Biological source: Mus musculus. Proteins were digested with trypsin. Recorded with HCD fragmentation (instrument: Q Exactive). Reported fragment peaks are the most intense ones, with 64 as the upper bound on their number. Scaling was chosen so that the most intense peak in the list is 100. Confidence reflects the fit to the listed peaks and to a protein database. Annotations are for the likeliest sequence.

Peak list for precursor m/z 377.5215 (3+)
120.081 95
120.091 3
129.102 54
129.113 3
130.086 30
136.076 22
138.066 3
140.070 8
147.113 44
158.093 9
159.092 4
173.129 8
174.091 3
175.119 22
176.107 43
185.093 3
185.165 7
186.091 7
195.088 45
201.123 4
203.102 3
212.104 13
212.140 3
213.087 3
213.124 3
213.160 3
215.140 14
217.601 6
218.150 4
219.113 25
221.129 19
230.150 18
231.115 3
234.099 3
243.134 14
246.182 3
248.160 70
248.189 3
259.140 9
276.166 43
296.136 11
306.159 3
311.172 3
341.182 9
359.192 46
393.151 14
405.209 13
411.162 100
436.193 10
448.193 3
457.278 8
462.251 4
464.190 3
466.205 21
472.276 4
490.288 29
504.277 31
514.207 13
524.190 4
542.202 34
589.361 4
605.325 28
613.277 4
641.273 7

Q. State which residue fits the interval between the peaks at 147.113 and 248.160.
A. gap=101.047; residue=threonine (T); residue mass=101.048

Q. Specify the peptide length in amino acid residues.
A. The peptide has 10 residues.

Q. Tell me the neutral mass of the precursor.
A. 1129.543 Da; that is (m/z − 1.00728) times 3.

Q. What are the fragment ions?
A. 147.113: y1 +K | 248.160: y2 +T | 490.288: y4 +IE | 589.361: y5 +V | 195.088: b2 +HG | 296.136: b3 +T | 411.162: b4 +D | 542.202: b5 +M | 641.273: b6 +V | 129.102: y1-H2O | 130.086: y1-NH3 | 230.150: y2-H2O | 359.192: y3-H2O | 472.276: y4-H2O | 393.151: b4-H2O | 524.190: b5-H2O | 514.207: a5 | 613.277: a6 | 185.165: int(VI-CO) | 213.160: int(VI) | 215.140: int(IE-CO) | 231.115: int(MV) | 243.134: int(IE)

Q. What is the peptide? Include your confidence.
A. HGTDMVIETK
Conf.: 0.99

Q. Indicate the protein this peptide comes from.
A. Mucin-2 (Fcgbpl1, E9PVG8), residues 934 to 943.